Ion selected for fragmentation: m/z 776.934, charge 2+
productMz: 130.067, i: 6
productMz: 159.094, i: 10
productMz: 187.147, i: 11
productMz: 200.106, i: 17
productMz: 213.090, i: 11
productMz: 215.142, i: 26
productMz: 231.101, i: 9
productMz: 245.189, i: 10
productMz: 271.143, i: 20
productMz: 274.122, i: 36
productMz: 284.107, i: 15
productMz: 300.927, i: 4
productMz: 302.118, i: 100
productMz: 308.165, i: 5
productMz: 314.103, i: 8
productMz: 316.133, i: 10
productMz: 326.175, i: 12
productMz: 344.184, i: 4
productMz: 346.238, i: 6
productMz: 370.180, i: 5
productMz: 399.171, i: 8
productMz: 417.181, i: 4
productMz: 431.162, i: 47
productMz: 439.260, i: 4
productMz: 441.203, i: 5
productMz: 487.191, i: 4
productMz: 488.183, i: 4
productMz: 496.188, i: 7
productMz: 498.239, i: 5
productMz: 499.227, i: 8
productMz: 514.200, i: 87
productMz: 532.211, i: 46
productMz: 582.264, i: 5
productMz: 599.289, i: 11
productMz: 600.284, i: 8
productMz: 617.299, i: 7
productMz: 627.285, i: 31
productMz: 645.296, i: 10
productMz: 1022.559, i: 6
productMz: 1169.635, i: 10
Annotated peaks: b2 200.106, b3 271.143, y9 1022.559, y10 1169.635
Top candidate: AQAIFAQALYELSK (90%)
Modified residues: none; Elemental formula: C72H113N17O21; Explained intensity: 8%; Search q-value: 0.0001

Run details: Sample details: material: bacterial cells; medium: meat simulation medium; time: exponential growth phase. Enzyme: trypsin. The measurements used Q Exactive HF-X as the mass spectrometer and HCD for fragmentation.